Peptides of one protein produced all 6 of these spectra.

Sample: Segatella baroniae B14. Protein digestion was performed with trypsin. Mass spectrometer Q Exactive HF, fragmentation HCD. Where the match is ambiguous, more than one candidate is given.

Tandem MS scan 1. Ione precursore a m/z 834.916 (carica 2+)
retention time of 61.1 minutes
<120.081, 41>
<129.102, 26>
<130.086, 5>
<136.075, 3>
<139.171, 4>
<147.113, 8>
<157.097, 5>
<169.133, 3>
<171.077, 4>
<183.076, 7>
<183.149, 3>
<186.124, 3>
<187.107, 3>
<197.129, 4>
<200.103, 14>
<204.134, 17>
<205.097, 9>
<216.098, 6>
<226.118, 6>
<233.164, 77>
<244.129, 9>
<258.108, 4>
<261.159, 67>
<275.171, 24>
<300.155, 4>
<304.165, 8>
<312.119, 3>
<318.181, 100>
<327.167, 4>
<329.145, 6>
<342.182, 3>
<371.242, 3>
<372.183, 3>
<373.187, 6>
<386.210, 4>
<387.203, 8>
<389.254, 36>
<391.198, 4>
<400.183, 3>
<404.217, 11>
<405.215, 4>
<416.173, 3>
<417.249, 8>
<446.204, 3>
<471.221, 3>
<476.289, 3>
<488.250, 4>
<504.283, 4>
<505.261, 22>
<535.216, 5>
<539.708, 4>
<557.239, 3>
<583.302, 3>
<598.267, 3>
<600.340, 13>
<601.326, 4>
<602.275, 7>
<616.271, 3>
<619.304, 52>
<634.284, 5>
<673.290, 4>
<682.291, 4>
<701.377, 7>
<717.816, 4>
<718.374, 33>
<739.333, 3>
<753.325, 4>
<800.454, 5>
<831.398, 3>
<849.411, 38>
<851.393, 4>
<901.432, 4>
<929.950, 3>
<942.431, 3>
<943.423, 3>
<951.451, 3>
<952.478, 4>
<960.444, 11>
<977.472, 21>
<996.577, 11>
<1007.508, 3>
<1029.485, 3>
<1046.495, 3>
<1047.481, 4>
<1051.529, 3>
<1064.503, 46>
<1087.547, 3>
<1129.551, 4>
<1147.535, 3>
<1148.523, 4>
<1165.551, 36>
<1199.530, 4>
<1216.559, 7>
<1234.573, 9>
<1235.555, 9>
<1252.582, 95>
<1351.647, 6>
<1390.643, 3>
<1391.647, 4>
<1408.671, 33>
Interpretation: LFGVSTSQMVNTEAGK (99%)
Labelled peaks:
mz,ion
318.18,b3
1252.58,y12
233.16,a2
261.16,b2
619.30,y6
1064.50,y10
120.08,F immonium
849.41,y8
1165.55,y11
389.25,a4
718.37,y7
1408.67,y14
129.10,y1-H2O
275.17,y3
505.26,y5
977.47,y9
204.13,y2
960.44,y9-NH3
404.22,y4
205.10,int(FG)
244.13,int(GVS)
1235.56,y12-NH3
1234.57,y12-H2O
417.25,b4
147.11,y1
304.17,int(FGV)
602.28,y6-NH3
216.10,int(SQ)
1351.65,y13
226.12,int(GVS-H2O)
157.10,int(GV)
130.09,y1-NH3
391.20,int(FGVS)
1391.65,y14-NH3
258.11,int(EAG)
1148.52,y11-NH3
1047.48,y10-NH3
504.28,b5
187.11,y2-NH3
1147.54,b11-NH3
446.20,int(SQMV)
186.12,y2-H2O
476.29,a5
1046.50,y10-H2O
951.45,b9
831.40,y8-H2O

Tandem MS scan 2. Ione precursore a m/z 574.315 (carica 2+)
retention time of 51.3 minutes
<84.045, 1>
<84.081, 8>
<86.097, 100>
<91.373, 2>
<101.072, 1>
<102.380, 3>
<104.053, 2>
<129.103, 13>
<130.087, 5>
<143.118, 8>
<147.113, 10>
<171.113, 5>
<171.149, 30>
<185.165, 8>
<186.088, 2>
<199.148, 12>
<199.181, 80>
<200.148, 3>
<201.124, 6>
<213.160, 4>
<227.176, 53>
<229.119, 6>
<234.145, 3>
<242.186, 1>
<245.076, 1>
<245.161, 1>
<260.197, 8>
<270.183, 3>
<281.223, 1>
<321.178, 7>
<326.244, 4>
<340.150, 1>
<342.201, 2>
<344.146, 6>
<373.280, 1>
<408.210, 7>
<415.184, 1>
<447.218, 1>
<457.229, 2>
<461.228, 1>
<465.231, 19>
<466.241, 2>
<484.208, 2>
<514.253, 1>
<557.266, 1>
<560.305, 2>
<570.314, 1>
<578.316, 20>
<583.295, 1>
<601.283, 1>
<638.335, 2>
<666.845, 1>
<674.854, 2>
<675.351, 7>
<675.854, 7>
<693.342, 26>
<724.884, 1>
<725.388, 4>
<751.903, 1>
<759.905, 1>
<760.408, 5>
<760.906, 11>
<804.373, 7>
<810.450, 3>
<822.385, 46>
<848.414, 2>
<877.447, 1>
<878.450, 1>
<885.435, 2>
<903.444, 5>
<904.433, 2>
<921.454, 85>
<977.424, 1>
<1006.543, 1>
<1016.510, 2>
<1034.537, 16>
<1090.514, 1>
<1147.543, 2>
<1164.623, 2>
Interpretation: ILVEDLGSSSK (99%)
Labelled peaks:
mz,ion
86.10,L/I immonium
921.45,y9
199.18,a2
227.18,b2
822.39,y8
693.34,y7
578.32,y6
465.23,y5
1034.54,y10
129.10,y1-H2O
147.11,y1
185.17,int(LV-CO)
84.08,K-NH3 immonium
143.12,int(LG-CO)
321.18,y3
804.37,y8-H2O
408.21,y4
201.12,int(VE-CO)
229.12,int(VE)
344.15,int(VED)
171.11,int(LG)
903.44,y9-H2O
130.09,y1-NH3
326.24,b3
213.16,int(LV)
234.15,y2
904.43,y9-NH3
560.31,y6-H2O
457.23,int(LVED)
342.20,int(LVE)
447.22,y5-H2O
461.23,y9++
245.08,int(ED)
415.18,int(EDLG)
570.31,b5
84.05,E-H2O immonium

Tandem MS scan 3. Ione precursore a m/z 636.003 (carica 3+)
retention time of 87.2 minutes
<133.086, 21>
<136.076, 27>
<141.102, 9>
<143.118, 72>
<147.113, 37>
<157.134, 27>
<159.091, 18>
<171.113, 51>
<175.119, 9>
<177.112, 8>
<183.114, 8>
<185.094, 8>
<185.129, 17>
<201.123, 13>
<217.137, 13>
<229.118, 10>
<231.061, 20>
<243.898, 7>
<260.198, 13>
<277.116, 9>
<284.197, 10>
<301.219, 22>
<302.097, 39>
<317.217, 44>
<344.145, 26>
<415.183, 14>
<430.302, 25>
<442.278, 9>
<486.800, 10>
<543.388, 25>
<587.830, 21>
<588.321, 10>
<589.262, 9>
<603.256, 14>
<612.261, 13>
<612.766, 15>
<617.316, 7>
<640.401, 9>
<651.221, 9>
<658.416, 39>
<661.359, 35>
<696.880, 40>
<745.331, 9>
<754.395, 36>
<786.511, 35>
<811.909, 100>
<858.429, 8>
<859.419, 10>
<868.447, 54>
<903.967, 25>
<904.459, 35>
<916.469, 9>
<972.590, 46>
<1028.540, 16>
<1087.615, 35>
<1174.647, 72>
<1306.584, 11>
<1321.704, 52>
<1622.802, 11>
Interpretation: VAIDDAFSDWKDILGIK (99%)
Labelled peaks:
mz,ion
811.91,y14++
143.12,a2
1174.65,y10
868.45,y15++
1321.70,y11
171.11,b2
972.59,y8
317.22,y3
696.88,y12++
302.10,int(DDA)
658.42,y6
147.11,y1
754.40,y13++
661.36,y11++
786.51,y7
1087.62,y9
157.13,int(AI-CO)
344.15,int(IDD)
543.39,y5
430.30,y4
903.97,y16++
587.83,y10++
231.06,int(DD)
159.09,W immonium
185.13,int(AI)
415.18,int(AIDD)
260.20,y2
201.12,int(ID-CO)
1622.80,y14
486.80,y8++
284.20,b3
229.12,int(ID)
640.40,y6-H2O

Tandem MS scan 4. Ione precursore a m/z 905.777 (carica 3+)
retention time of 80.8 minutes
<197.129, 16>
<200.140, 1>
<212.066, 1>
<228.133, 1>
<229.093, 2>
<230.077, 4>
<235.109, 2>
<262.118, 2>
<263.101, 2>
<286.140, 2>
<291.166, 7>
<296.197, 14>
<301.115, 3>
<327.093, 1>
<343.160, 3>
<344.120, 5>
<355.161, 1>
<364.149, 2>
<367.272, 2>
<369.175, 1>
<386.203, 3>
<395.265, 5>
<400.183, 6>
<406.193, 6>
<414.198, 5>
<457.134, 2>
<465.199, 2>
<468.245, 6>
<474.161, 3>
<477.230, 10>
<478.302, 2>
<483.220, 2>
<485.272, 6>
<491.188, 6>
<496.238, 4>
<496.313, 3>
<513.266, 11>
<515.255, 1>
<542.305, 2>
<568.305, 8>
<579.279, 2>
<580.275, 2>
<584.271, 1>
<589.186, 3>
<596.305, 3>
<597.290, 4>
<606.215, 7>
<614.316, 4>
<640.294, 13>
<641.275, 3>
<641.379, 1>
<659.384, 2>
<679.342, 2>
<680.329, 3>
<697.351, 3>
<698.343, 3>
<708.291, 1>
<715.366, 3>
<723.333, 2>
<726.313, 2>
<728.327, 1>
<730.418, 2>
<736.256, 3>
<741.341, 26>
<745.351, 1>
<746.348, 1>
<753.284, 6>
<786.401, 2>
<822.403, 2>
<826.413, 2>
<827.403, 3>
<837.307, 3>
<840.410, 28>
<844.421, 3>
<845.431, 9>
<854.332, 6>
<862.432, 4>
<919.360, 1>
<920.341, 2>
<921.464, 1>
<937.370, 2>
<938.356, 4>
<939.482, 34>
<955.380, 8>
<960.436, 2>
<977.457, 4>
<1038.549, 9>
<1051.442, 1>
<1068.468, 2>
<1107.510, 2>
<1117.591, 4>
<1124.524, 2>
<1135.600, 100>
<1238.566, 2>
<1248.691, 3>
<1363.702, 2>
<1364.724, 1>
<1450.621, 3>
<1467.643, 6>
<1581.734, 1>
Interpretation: VADNITTFDFNNDIPVVVTYADGSK (99%)
Labelled peaks:
mz,ion
1135.60,y11
939.48,y9
840.41,y8
741.34,y7
197.13,int(PV)
296.20,int(PVV)
640.29,y6
513.27,b5
477.23,y5
1038.55,y10
568.31,y11++
291.17,y3
485.27,a5
491.19,int(DFNN)
406.19,y4
1467.64,b13
400.18,b4
414.20,int(ADNI)
344.12,int(NND)
395.27,int(PVVV)
1117.59,y11-H2O
230.08,int(DN)
977.46,b9
496.24,b5-NH3
614.32,b6
862.43,b8
597.29,b6-NH3
697.35,b7-H2O
596.31,b6-H2O
301.12,int(ADN)
844.42,b8-H2O
1450.62,b13-NH3
496.31,int(PVVVT)
715.37,b7
343.16,int(DNI)
1248.69,y12
1124.52,b10
235.11,int(YA)
364.15,int(TFD)
229.09,int(NN)
1363.70,y13
465.20,int(TTFD)
822.40,y8-H2O
262.12,int(FN)
286.14,b3
263.10,int(FD)
723.33,y7-H2O
1238.57,b11
960.44,b9-NH3
921.46,y9-H2O
228.13,int(NI)
200.14,int(NI-CO)

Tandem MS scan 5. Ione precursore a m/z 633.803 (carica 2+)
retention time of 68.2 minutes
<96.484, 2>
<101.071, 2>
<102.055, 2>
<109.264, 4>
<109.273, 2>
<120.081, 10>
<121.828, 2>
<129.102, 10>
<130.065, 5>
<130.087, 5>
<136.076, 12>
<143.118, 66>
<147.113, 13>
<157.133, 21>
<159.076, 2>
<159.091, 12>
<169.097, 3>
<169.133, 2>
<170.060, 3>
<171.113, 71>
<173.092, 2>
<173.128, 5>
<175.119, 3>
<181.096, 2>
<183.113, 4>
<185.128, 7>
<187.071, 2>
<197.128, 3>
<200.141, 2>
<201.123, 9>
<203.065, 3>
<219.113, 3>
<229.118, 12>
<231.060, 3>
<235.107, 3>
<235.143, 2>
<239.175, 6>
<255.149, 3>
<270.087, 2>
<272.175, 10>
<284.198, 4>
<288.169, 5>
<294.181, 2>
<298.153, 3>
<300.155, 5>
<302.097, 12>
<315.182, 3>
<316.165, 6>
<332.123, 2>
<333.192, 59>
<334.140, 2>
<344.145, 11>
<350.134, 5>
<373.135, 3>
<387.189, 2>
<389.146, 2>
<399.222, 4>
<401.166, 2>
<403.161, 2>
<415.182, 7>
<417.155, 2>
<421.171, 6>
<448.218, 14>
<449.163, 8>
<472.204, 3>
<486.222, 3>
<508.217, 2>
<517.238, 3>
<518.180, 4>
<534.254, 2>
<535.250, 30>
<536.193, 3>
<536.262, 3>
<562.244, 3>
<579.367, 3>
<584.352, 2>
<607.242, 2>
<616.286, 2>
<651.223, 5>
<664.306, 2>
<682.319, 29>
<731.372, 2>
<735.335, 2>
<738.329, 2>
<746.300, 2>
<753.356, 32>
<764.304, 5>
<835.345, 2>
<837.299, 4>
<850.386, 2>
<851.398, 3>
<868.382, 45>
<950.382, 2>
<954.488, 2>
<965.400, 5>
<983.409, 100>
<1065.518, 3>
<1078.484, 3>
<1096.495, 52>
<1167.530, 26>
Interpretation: VAIDDAFSDWK (99%)
Labelled peaks:
mz,ion
983.41,y8
171.11,b2
143.12,a2
333.19,y2
1096.50,y9
868.38,y7
753.36,y6
535.25,y4
682.32,y5
1167.53,y10
157.13,int(AI-CO)
448.22,y3
147.11,y1
302.10,int(DDA)
159.09,W immonium
229.12,int(ID)
344.15,int(IDD)
129.10,y1-H2O
120.08,F immonium
201.12,int(ID-CO)
449.16,int(DDAF)
415.18,int(AIDD)
185.13,int(AI)
421.17,int(DAFS)
316.17,y2-NH3
130.09,y1-NH3
300.16,int(AID)
350.13,int(FSD)
965.40,y8-H2O
399.22,b4
284.20,b3
517.24,y4-H2O
315.18,y2-H2O
1078.48,y9-H2O
231.06,int(DD)
235.11,int(FS)
219.11,int(AF)
203.07,int(SD)
389.15,int(SDW)
664.31,y5-H2O
334.14,int(DAF)
159.08,int(DA-CO)
332.12,int(FSD-H2O)
187.07,int(DA)

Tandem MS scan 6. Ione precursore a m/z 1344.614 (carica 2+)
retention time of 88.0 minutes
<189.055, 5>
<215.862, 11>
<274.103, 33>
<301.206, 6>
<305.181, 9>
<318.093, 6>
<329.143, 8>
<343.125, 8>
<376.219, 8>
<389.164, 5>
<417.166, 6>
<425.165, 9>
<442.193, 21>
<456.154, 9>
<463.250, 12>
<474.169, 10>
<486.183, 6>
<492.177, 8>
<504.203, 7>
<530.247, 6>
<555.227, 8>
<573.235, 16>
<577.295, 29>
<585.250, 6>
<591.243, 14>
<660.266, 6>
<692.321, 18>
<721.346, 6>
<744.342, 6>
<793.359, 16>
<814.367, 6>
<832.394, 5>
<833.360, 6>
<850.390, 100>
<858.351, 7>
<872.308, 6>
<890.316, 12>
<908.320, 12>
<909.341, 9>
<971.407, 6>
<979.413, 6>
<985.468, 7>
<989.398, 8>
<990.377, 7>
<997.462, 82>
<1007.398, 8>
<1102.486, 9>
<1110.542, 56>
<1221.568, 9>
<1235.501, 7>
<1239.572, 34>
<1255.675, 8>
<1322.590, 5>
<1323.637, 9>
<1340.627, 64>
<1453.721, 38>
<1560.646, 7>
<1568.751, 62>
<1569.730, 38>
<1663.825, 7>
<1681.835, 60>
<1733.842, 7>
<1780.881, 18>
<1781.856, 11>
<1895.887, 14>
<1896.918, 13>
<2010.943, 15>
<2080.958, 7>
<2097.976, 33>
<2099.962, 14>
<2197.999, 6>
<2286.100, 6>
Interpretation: SADMSVSDDVLDLTELFGTDNSASAK (99%)
Labelled peaks:
mz,ion
850.39,y9
997.46,y10
1340.63,y13
1568.75,y15
1681.84,y16
1110.54,y11
1453.72,y14
1239.57,y12
274.10,b3
2097.98,y20
577.30,y6
1780.88,y17
692.32,y7
573.24,b6-H2O
793.36,y8
2010.94,y19
1895.89,b18
591.24,b6
463.25,y5
908.32,b9
890.32,b9-H2O
474.17,b5-H2O
305.18,y3
1221.57,y12-H2O
1102.49,b11-H2O
376.22,y4
1007.40,b10
989.40,b10-H2O
492.18,b5
2080.96,y20-NH3
1560.65,b15-H2O
1235.50,b12
1663.83,y16-H2O
833.36,y9-NH3
318.09,int(SDD)
660.27,b7-H2O
832.39,y9-H2O
389.16,int(SVSD)

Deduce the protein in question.
Putative lipoprotein (PBR_1957, D8DWC7).

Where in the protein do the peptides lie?
SADMSVSDDVLDLTELFGTDNSASAK (57-82), ILVEDLGSSSK (124-134), LFGVSTSQMVNTEAGK (193-208), VADNITTFDFNNDIPVVVTYADGSK (221-245), VAIDDAFSDWK (272-282), VAIDDAFSDWKDILGIK (272-288).

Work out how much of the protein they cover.
Residues covered: 95; residues in the protein: 288; coverage: 33%.